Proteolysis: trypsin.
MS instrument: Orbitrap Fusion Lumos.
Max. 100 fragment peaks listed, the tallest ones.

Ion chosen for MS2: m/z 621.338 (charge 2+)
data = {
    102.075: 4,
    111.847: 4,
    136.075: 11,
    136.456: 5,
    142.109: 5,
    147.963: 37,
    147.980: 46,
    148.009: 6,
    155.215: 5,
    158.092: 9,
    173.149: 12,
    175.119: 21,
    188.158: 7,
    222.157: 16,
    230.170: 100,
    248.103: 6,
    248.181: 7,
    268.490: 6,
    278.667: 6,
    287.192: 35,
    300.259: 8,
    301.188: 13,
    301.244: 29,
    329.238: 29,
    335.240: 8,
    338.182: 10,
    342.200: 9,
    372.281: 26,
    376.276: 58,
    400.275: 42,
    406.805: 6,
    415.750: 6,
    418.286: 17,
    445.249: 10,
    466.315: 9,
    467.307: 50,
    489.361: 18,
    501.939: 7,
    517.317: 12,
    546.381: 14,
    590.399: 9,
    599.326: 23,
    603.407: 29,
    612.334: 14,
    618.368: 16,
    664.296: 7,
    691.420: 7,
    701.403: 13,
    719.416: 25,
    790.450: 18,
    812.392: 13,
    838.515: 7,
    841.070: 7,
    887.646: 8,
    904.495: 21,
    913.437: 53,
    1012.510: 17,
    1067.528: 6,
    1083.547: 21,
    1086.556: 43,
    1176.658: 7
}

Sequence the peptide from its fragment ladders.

The precursor, m/z 621.338 with charge state 2+, has neutral mass 1240.661 Da.

Starting from water plus a proton (19.018), the y series reads from the C-terminus:
y1 175.119: +156.101 = R
y2 338.182: +163.063 = Y
y ion 812.392: +474.210 = a gap, not read here
y ion 913.437: +101.045 = T
Delta mass, final y ion to intact peptide (MH+): 328.23 = V with the terminal +229.16

The b series goes from the N-terminus, and its starting value is a proton (1.007):
b1 329.238: +328.231 = V with the terminal +229.16
b3 517.317: +188.079 = a gap that may be G + M, or S + T (this step gives no order)
b4 618.368: +101.051 = T
b5 719.416: +101.048 = T
b6 790.450: +71.034 = A
b7 904.495: +114.045 = N
From the end of the b ladder to the whole peptide (MH+, less water): 319.16 = a gap that may be R + Y (this step gives no order)

The complement of y 812.392 lies 87.03 from b 517.317: S

matched_peptide = [+229.1629]-VTSTTANYR; calculated_mass = 1240.661 Da.

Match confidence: secure
Peak labels: 175.119 is y1, 338.182 is y2, 812.392 is y7, 913.437 is y8, 329.238 is b1, 517.317 is b3, 618.368 is b4, 719.416 is b5, 790.450 is b6, 904.495 is b7, 158.092 is y1-NH3, 701.403 is b5-H2O, 301.244 is a1, 691.420 is a5, 612.334 is prec-H2O^2, 136.075 is imm(Y), 230.170 is whole tag